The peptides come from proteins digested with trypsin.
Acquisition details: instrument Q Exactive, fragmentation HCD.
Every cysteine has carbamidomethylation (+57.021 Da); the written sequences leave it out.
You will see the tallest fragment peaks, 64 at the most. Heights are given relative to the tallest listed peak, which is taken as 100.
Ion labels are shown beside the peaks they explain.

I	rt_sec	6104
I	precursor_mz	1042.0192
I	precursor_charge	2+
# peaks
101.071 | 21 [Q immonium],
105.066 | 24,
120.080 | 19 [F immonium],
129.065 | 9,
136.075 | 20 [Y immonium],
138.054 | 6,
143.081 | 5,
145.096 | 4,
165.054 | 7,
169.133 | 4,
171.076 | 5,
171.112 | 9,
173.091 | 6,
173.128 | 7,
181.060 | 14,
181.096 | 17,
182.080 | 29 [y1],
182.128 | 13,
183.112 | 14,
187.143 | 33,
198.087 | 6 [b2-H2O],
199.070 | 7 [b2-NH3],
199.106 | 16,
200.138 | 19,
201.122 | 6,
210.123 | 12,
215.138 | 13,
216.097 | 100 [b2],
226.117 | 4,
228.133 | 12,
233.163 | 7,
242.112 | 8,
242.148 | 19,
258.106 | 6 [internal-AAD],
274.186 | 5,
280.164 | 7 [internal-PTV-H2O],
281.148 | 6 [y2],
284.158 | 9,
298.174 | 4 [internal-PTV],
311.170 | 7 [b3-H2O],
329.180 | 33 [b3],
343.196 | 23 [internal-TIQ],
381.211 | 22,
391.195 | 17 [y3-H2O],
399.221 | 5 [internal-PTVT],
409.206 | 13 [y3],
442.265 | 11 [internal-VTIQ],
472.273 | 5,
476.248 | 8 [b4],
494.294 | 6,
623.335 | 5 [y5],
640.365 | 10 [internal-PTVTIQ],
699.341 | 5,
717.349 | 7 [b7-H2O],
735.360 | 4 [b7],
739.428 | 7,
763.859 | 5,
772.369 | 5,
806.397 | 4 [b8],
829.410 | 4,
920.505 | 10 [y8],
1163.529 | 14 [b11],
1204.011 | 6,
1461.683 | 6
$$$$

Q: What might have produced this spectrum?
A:
1. SQIFSTAADNQPTVTIQVY - secure

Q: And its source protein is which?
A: Endoplasmic reticulum chaperone BIP (Bm13661, A0A0H5S5G0), residues 462 to 480.

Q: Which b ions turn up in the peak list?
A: b2, b3, b4, b7, b8 and b11.

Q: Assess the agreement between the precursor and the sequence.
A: The m/z should be 1042.0208 in theory, so the error is -1.5 ppm.

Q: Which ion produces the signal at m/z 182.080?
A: m/z 182.080: y1, the last residue (Y), charge 1+.